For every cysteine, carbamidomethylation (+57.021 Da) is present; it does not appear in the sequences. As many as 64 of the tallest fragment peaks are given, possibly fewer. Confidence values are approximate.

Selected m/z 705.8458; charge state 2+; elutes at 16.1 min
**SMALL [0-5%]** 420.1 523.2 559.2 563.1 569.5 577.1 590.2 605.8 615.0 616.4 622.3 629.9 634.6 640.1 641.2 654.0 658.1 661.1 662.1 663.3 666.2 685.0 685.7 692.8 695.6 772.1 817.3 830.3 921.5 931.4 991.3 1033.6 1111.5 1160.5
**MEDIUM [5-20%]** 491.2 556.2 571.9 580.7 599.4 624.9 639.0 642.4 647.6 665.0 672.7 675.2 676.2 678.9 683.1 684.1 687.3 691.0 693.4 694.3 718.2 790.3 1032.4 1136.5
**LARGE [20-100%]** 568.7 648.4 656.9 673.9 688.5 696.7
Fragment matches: 420.1 (y4); 491.2 (y5); 590.2 (y6); 718.2 (y7); 817.3 (y8); 931.4 (y9); 1032.4 (y10); 580.7 (y11^2); 693.4 (b6); 991.3 (b9); 571.9 (y11-H2O^2); 577.1 (b5-NH3); 675.2 (b6-H2O); 676.2 (b6-NH3); 696.7 (prec-H2O^2)
Potential peptides:
1. SYQTNVQVADASK, 0.99
Modifications: none | Elemental formula: C59H95N17O23 | Calculated mass: 1409.6787 Da | Precursor mass error: -1.2 ppm | Matched intensity: 21% | Bonds covered: 8 of 12 | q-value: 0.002 | Order not fixed by the main ion series: S1-Y2, D10-K13

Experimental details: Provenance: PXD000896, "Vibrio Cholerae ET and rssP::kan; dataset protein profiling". Organism(s): Vibrio cholerae. Recorded for this sample: strain: N16961 (El Tor O1); material: culture supernatant; genotype: rssP::kan (rhombosortase VC1981 insertion mutant); medium: LB broth; fraction: gel segment 10. Digestion: trypsin. MS instrument: LTQ Orbitrap Velos. Fragment masses are of low resolution, good to about 0.5 m/z.